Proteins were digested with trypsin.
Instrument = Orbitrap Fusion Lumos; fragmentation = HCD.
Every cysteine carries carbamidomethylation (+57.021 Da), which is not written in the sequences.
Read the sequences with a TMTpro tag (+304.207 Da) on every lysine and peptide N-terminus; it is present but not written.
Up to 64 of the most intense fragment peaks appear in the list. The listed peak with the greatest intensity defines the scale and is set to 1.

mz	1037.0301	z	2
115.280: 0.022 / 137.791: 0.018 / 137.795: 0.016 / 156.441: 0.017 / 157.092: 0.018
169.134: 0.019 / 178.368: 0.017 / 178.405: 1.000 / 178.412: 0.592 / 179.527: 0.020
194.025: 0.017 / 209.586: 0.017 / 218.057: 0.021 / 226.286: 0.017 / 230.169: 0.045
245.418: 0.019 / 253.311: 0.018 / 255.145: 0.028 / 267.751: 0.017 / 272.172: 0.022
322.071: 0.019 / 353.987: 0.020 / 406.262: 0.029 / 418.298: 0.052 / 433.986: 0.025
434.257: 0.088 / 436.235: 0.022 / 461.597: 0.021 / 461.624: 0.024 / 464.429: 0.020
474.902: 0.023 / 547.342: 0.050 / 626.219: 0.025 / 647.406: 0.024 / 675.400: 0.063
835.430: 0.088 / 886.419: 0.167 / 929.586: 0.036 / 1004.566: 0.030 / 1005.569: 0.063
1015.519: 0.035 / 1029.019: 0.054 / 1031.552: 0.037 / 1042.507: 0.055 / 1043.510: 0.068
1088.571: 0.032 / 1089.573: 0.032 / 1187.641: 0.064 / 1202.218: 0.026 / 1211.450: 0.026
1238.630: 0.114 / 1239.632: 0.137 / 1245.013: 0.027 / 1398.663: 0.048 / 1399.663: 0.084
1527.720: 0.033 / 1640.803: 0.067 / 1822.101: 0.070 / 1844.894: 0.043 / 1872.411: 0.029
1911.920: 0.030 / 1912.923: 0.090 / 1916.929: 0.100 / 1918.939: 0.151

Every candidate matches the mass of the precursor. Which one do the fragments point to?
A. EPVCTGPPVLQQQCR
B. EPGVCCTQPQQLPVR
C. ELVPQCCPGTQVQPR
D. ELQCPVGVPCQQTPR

D = ELQCPVGVPCQQTPR. Matching b and y ions: 1 for A, 1 for B, 5 for C and 12 for D.

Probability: 99%
Matched peaks: {"255.15": "y2-NH3+", "272.17": "y2+", "406.26": "a1+", "434.26": "b1+", "547.34": "b2+", "647.41": "a3+", "675.40": "b3+", "835.43": "b4+", "886.42": "y7+", "1031.55": "b6+", "1042.51": "y9+", "1043.51": "y9+ iso1", "1088.57": "b7+", "1089.57": "b7+ iso1", "1187.64": "b8+", "1238.63": "y11+", "1239.63": "y11+ iso1", "1398.66": "y12+"}